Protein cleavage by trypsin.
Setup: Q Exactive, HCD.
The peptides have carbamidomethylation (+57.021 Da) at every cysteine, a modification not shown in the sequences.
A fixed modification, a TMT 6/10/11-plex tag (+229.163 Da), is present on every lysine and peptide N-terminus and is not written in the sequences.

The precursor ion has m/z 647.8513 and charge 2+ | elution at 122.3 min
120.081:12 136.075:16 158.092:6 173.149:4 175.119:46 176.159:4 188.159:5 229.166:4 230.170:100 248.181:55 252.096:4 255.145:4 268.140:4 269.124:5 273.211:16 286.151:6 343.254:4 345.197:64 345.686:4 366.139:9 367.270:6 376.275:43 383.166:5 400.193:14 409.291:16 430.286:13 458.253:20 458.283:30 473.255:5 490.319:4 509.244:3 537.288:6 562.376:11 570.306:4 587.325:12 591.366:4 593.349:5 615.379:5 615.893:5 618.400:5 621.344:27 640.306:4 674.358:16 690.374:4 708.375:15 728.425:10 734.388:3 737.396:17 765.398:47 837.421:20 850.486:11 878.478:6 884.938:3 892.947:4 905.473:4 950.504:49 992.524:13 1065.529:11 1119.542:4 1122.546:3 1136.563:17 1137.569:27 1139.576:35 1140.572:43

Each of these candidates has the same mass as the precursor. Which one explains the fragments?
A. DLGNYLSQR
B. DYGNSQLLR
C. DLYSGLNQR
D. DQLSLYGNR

Option C: DLYSGLNQR. A count of matched b and y ions gives 6 for A, 3 for B, 12 for C and 5 for D.

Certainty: confident
Fragment assignments:
175.12 y1
587.33 y5
674.36 y6
837.42 y7
950.50 y8
345.20 b1
458.28 b2
621.34 b3
708.38 b4
765.40 b5
878.48 b6
992.52 b7
158.09 y1-NH3
286.15 y2-NH3
400.19 y3-NH3
430.29 a2
593.35 a3
850.49 a6
136.08 immonium Y
230.17 whole tag